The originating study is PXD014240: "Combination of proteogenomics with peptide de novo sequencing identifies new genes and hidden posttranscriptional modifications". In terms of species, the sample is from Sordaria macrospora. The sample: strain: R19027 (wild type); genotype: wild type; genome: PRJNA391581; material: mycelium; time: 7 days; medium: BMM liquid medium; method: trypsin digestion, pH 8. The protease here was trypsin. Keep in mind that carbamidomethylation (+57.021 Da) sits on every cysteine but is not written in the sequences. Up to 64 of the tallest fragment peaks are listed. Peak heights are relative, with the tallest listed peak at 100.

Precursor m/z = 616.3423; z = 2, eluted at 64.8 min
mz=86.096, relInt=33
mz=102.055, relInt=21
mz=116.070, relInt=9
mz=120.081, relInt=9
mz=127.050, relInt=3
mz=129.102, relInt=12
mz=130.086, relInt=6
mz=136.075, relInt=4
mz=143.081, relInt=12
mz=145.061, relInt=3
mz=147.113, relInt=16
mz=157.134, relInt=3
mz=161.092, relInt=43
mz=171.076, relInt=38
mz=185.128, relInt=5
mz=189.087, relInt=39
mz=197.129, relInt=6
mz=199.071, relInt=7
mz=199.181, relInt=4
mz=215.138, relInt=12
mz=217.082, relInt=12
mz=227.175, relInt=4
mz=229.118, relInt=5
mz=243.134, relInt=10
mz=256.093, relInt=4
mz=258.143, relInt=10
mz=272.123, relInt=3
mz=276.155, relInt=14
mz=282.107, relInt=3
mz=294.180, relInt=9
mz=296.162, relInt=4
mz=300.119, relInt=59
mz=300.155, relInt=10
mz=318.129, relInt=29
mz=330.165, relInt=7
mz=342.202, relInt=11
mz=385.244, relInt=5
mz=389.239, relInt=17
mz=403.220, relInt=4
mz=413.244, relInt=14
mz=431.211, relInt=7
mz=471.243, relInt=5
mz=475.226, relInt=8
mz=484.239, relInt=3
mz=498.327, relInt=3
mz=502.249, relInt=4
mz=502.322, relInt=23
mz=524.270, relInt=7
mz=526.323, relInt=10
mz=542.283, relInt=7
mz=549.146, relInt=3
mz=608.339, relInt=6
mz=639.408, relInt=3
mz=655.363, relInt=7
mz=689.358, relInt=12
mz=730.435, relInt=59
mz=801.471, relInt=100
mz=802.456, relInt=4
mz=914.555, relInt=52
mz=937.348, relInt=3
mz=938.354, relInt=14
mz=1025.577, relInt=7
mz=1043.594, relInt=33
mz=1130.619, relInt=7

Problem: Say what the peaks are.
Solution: 147.113: y(1); 276.155: y(2); 389.239: y(3); 502.322: y(4); 730.435: y(6); 801.471: y(7); 914.555: y(8); 1043.594: y(9); 1130.619: y(10); 189.087: b(2); 318.129: b(3); 431.211: b(4); 502.249: b(5); 129.102: y(1)-H2O; 130.086: y(1)-NH3; 258.143: y(2)-H2O; 1025.577: y(9)-H2O; 171.076: b(2)-H2O; 300.119: b(3)-H2O; 484.239: b(5)-H2O; 161.092: a(2); 403.220: a(4); 157.134: internal LA-CO; 185.128: internal LA; 199.071: internal SE-H2O; 199.181: internal LL-CO; 215.138: internal EL-CO; 217.082: internal SE; 227.175: internal LL; 229.118: internal LD; 243.134: internal EL; 300.155: internal ALD; 330.165: internal SEL; 342.202: internal LDL; 471.243: internal DLLE; 86.096: imm. L/I; 102.055: imm. E

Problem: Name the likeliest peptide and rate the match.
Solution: TSELALDLLEK
Chance of being right: 0.99

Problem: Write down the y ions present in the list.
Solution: y1, y2, y3, y4, y6, y7, y8, y9 and y10.

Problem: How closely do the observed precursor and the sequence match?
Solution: Referenced to the computed m/z of 616.3426, the error is -0.6 ppm.

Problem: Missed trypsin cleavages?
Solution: No.

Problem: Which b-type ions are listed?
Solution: b2, b3, b4 and b5.